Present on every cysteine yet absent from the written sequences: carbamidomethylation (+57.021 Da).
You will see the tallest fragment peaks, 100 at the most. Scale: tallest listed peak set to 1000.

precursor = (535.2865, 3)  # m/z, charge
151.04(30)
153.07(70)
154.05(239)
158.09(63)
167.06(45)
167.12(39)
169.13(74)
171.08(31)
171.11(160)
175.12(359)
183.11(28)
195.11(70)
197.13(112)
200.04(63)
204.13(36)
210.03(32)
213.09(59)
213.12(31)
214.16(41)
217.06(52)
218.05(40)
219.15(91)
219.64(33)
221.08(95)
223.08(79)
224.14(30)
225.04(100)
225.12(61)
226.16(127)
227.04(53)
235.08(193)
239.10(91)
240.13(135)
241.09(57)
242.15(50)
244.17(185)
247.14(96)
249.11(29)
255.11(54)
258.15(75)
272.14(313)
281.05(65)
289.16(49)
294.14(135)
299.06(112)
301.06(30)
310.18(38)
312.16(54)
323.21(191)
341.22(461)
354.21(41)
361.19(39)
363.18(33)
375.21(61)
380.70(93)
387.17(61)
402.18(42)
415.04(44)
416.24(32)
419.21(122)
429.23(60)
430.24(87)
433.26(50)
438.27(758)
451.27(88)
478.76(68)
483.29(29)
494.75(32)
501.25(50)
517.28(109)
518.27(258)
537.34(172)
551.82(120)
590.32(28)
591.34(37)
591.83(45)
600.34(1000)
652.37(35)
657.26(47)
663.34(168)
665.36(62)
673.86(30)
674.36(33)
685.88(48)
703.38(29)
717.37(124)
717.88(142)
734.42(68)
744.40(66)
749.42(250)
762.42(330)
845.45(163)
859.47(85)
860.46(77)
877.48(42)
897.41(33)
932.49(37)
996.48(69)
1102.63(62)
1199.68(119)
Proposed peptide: GISM[Oxidation]PPKQPDVPPPK, probability 99%
Formula: C72H118N18O21S; Precursor mass error: -3.9 ppm; Bond coverage: 11 of 14; Neutral mass: 1602.838 Da; Order not fixed by the main ion series: G1-I2, P6-K7, P14-K15
Fragment ions: 167.12 PP-CO internal; 169.13 VP-CO internal; 171.11 b2; 195.11 PP internal; 197.13 VP internal; 213.09 PD internal; 217.06 SM[Oxidation]-H2O internal; 219.64 y4 2+; 226.16 y2-H2O; 235.08 SM[Oxidation] internal; 240.13 b3-H2O; 244.17 y2; 258.15 b3; 312.16 PDV internal; 323.21 y3-H2O; 341.22 y3; 354.21 PKQ internal; 375.21 y7 2+; 387.17 b4-H2O; 430.24 y8-H2O 2+; 438.27 y4; 451.27 PPKQ internal; 537.34 y5; 551.82 y10 2+; 591.34 y11-H2O 2+; 591.83 y11-NH3 2+; 600.34 y11 2+; 652.37 y6; 663.34 PPKQPD internal; 665.36 PKQPDV internal; 673.86 y12 2+; 674.36 y12 2+ 13C; 717.37 y13 2+; 717.88 y13 2+ 13C; 749.42 y7; 859.47 y8-H2O; 877.48 y8; 1102.63 y10; 1199.68 y11

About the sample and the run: The sample analysed here came from Chlamydomonas reinhardtii. Proteolytic enzyme: trypsin. Instrument | Orbitrap Exploris 480.